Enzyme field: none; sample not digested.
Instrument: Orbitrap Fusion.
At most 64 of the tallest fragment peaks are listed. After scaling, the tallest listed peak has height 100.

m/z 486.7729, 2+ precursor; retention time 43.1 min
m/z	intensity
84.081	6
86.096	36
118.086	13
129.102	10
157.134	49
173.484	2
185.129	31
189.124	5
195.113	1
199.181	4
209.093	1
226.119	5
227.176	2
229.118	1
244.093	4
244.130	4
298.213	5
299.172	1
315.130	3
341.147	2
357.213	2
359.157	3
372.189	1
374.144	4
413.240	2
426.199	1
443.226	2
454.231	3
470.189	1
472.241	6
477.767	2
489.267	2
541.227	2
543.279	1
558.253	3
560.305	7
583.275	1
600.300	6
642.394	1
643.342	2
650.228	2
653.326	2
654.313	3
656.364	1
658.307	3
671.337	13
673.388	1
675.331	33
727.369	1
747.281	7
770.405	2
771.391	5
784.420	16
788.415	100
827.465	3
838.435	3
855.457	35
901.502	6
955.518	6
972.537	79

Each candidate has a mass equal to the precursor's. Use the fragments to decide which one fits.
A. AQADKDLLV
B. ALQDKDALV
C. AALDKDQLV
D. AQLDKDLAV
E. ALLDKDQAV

(E)

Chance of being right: 99%
Interpreted peaks: 84.081 -> immonium K-NH3, 86.096 -> immonium L/I, 118.086 -> y1, 157.134 -> a2, 185.129 -> b2, 189.124 -> y2, 199.181 -> internal LL-CO, 227.176 -> internal LL, 229.118 -> internal LD, 244.093 -> internal DQ, 244.130 -> internal DK, 298.213 -> b3, 299.172 -> y3-H2O, 315.130 -> internal DQA, 357.213 -> internal LDK, 359.157 -> internal DKD, 372.189 -> internal KDQ, 413.240 -> b4, 443.226 -> internal KDQA, 472.241 -> internal LDKD, 477.767 -> parent-H2O^2+, 543.279 -> y5-NH3, 560.305 -> y5, 656.364 -> b6, 658.307 -> y6-NH3, 675.331 -> y6, 770.405 -> y7-H2O, 771.391 -> y7-NH3, 784.420 -> b7, 788.415 -> y7, 827.465 -> a8, 838.435 -> b8-NH3, 855.457 -> b8, 901.502 -> y8, 972.537 -> parent